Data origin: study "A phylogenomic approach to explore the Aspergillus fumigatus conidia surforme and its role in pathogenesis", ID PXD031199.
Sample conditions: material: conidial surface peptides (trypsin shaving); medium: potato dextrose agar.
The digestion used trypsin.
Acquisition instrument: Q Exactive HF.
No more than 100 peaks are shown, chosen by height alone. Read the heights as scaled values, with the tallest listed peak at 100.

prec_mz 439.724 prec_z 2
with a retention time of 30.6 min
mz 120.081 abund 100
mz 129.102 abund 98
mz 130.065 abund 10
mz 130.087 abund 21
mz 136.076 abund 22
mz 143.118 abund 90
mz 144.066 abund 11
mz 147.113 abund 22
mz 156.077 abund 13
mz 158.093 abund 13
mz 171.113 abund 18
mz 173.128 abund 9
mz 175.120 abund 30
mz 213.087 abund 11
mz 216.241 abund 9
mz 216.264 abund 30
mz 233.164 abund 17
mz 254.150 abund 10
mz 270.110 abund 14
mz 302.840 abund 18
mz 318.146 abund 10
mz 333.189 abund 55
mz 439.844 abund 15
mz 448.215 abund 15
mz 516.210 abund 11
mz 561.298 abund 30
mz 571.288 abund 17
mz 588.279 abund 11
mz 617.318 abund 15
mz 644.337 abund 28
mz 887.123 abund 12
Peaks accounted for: 175.120 is y1+ +R | 333.189 is y3+ +TG | 448.215 is y4+ +D | 561.298 is y5+ +I | 171.113 is b2+ +GI | 318.146 is b3+ +M(+15.99) | 158.093 is y1-NH3+ | 644.337 is y6-CH4SO+ | 254.150 is b3-CH4SO+ | 143.118 is a2+
Best match: GIM(+15.99)IDTGR
Confidence: 65%
Lower-ranked matches: GIM(+15.99)LDTGR [30%]
Observed mass: 877.433 Da